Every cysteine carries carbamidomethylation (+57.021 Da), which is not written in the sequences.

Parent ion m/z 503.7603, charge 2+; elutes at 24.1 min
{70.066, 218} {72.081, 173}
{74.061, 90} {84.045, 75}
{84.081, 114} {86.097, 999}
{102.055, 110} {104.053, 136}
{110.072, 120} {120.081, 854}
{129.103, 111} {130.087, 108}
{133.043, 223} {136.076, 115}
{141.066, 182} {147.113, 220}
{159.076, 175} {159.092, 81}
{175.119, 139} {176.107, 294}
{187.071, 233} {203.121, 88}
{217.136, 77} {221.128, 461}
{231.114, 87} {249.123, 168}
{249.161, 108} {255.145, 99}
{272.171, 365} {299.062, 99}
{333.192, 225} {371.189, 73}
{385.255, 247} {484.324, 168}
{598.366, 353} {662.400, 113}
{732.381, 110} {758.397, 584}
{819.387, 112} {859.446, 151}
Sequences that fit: {"FTCNVLPR": "confident"}
Modifications: only the fixed ones | Formula: C44H71N13O12S | Precursor mass error: -0.5 ppm | Explained intensity: 64% | From protein: 1,4-alpha-glucan-branching enzyme (GBE1, Q04446) | Protein positions: 219-226 | Taxon: Homo sapiens | Neutral mass: 1005.506 Da | Residues the ladder does not order: none
Ions assigned: L/I immonium 86.097, F immonium 120.081, y6 758.397, a2 221.128, y2 272.171, y5 598.366, y3 385.255, C(cam) immonium 133.043, P immonium 70.066, V immonium 72.081, y4 484.324, b2 249.123, y7 859.446, y1 175.119, y2-NH3 255.145, T immonium 74.061, b2-H2O 231.114, y6-NH3^2+ 371.189

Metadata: organism=Homo sapiens. Sample details: run type: fraction series; strain: Hep3B; material: cells; health: hepatocellular carcinoma; method: Q Exactive, data-dependent LC-MS/MS; fraction: fraction 10. Fragmentation used: HCD.